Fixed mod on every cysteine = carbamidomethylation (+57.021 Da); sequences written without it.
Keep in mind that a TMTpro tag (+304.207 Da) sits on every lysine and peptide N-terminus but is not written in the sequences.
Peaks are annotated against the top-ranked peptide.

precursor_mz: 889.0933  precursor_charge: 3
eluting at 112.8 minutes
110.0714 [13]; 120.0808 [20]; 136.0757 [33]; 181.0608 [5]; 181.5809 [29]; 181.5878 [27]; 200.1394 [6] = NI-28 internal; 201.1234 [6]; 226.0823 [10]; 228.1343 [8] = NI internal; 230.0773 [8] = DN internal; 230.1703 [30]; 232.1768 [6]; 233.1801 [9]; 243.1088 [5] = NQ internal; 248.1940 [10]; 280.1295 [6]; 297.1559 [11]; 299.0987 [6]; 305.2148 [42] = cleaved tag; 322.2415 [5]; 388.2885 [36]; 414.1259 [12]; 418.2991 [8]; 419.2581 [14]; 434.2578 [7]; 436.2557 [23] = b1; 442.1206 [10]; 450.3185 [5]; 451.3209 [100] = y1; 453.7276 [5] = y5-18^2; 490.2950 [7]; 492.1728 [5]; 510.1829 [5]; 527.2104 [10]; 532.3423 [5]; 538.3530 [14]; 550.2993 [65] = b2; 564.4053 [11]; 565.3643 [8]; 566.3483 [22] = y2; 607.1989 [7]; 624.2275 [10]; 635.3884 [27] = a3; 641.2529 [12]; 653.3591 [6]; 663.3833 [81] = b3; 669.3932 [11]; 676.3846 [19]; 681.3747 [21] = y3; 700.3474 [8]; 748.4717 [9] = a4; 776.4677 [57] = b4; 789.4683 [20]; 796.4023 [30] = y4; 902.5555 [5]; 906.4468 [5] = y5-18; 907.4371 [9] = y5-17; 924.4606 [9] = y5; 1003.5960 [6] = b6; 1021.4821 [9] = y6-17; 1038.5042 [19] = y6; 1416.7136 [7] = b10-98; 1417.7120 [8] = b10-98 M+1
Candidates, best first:
#1 MNIINLS[+79.9663]DNDINQDDDK - secure
Modifications: phosphorylation on S7 | Precursor mass error: -0.7 ppm | Intensity explained: 55% | Bonds covered: 11 of 16 | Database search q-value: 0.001 | Source protein: Uncharacterized protein (PF3D7_0419500, Q8I1P2) | Order taken from the database: N5-L6, S7-I11

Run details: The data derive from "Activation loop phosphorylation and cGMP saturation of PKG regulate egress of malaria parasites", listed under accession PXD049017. In terms of species, the sample is from Plasmodium falciparum 3D7. Sample conditions: strain: 3D7; material: schizonts; treatment: compound 2 for 2 h then washout for 15 min; extract: phosphopeptides (SMOAC TiO2 and Fe-NTA), high pH reversed-phase fraction; tmt mix: PKG-GFP control, pkg T695A and pkg T695E lines (rapamycin treated), 3 biological x 2 technical replicates; fraction: 4. Enzyme used for proteolysis: trypsin. The spectra come from Orbitrap Eclipse, and fragmentation was by HCD.